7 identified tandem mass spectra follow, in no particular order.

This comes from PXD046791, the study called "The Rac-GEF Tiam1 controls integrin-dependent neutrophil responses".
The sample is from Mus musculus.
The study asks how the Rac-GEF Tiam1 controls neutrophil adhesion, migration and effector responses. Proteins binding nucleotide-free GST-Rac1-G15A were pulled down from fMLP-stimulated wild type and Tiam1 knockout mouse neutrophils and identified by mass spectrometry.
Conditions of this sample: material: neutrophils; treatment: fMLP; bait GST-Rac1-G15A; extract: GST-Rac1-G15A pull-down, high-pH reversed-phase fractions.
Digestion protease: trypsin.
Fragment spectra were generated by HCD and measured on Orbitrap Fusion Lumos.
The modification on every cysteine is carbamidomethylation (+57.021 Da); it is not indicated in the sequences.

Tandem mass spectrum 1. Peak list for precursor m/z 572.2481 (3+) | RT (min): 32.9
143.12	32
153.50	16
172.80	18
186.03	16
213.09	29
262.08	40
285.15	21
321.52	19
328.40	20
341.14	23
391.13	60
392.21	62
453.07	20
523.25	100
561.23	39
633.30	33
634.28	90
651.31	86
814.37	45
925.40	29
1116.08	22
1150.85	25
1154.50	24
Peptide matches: {"AVNM[Oxidation]EPDQYQMGSTK": "90%"}
Fragment assignments:
523.25 → y5
634.28 → y6-NH3
651.31 → y6
392.21 → y4
391.13 → internal NM[Oxidation]E
814.37 → y7
262.08 → internal NM[Oxidation]
561.23 → b5
633.30 → y6-H2O
143.12 → a2
925.40 → y8-NH3
213.09 → internal PD
1154.50 → y10
341.14 → internal PDQ
285.15 → b3

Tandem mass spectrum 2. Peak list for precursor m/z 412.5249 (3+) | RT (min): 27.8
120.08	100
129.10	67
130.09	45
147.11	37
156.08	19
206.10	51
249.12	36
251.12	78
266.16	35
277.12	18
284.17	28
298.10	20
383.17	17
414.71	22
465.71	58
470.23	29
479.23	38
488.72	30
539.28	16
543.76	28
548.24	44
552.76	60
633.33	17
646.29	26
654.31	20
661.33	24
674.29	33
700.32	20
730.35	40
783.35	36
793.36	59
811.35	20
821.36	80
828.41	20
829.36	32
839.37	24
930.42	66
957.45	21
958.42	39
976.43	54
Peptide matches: {"MFEDRLCHK": "99%"}
Fragment assignments:
120.08 → imm(F)
251.12 → a2
129.10 → y1-H2O
552.76 → y8²⁺
130.09 → y1-NH3
548.24 → internal FEDR
479.23 → y7²⁺
147.11 → y1
266.16 → y2-H2O
470.23 → y7-H2O²⁺
284.17 → y2
543.76 → y8-H2O²⁺
414.71 → y6²⁺
957.45 → y7
828.41 → y6

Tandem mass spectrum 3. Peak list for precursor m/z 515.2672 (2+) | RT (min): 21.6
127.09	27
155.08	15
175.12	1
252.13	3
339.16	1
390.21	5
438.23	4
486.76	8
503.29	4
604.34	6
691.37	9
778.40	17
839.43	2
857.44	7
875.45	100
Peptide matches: {"GPPSSTLGASR": "99%"}
Fragment assignments:
875.45 → y9
127.09 → a2
778.40 → y8
155.08 → b2
691.37 → y7
486.76 → y10²⁺
857.44 → y9-H2O
604.34 → y6
390.21 → y4
438.23 → y9²⁺
503.29 → y5
252.13 → b3
339.16 → b4
175.12 → y1

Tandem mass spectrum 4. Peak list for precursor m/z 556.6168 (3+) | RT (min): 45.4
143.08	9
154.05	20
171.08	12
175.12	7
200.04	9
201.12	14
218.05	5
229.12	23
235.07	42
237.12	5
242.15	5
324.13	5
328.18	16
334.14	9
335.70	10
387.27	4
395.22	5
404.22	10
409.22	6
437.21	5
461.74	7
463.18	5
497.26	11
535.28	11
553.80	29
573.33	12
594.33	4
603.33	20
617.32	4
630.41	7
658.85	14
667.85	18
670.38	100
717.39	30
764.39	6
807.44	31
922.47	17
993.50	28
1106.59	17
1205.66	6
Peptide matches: {"SM[Oxidation]VEVLADHPGELVR": "99%"}
Fragment assignments:
670.38 → y6
235.07 → b2
807.44 → y7
717.39 → y13²⁺
553.80 → y10²⁺
993.50 → y9
229.12 → internal VE
603.33 → y11²⁺
667.85 → y12²⁺
922.47 → y8
1106.59 → y10
328.18 → internal VEV
201.12 → internal VE-CO
658.85 → y12-H2O²⁺
573.33 → y5
171.08 → b2-CH4SO
497.26 → y9²⁺
535.28 → parent-CH4SO³⁺
404.22 → y7²⁺
335.70 → y6²⁺
334.14 → b3
461.74 → y8²⁺
175.12 → y1
1205.66 → y11
395.22 → y7-H2O²⁺
437.21 → internal LADH
324.13 → internal ADH
463.18 → b4
594.33 → y11-H2O²⁺
387.27 → y3

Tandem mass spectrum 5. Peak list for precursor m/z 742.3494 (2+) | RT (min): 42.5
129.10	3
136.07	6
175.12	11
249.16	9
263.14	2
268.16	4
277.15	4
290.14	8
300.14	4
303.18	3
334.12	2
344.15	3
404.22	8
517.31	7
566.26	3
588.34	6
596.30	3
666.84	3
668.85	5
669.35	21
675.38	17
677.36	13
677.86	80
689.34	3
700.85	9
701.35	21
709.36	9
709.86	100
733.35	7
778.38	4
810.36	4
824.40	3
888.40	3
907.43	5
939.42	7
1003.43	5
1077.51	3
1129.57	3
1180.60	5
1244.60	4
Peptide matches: {"[Gln->pyro-Glu]-QQLKDQYFM[Oxidation]QR": "90%"}
Fragment assignments:
175.12 → y1
290.14 → b5-NH3²⁺
733.35 → parent-H2O²⁺
136.07 → imm(Y)
1003.43 → y7
1180.60 → y9-CH4SO
1244.60 → y9
566.26 → y8²⁺
888.40 → y6
303.18 → y2
824.40 → y6-CH4SO
596.30 → b5

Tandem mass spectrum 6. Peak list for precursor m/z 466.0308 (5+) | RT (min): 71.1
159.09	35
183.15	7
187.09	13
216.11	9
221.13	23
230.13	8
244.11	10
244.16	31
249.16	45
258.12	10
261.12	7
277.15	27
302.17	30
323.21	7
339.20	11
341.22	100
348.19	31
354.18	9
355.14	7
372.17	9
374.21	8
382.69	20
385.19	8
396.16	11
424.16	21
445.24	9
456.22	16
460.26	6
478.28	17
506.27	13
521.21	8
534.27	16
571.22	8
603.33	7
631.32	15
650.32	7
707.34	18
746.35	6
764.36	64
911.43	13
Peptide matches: {"YIAWPLQGWQATFGGGDHPPK": "99%"}
Fragment assignments:
341.22 → y3
764.36 → y8
249.16 → a2
159.09 → imm(W)
348.19 → b3
244.16 → y2
277.15 → b2
382.69 → y8²⁺
707.34 → y7
478.28 → y4
456.22 → y9²⁺
534.27 → b4
631.32 → b5
911.43 → y9
506.27 → a4
339.20 → internal PLQ
258.12 → internal AW
244.11 → internal GW
216.11 → internal GW-CO
372.17 → internal QGW
354.18 → y7²⁺
230.13 → internal AW-CO
323.21 → y3-H2O
603.33 → a5
650.32 → y6
460.26 → y4-H2O
746.35 → y8-H2O

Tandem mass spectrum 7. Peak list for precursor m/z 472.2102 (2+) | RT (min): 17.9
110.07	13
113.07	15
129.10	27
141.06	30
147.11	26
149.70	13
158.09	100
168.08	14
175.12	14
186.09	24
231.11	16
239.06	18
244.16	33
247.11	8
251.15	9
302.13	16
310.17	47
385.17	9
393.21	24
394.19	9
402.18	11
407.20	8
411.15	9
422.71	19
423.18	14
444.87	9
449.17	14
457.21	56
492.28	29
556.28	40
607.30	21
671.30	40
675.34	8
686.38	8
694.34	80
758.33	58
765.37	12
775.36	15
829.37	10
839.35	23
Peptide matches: {"NASDVM[Oxidation]YK": "99%"}
Fragment assignments:
158.09 → a2
694.34 → y6-CH4SO
758.33 → y6
457.21 → y3
310.17 → y2
556.28 → y4
671.30 → y5
492.28 → y4-CH4SO
129.10 → y1-H2O
147.11 → y1
186.09 → b2
393.21 → y3-CH4SO
607.30 → y5-CH4SO
302.13 → internal SDV
449.17 → internal SDVM[Oxidation]
168.08 → b2-H2O
765.37 → y7-CH4SO
829.37 → y7
247.11 → internal VM[Oxidation]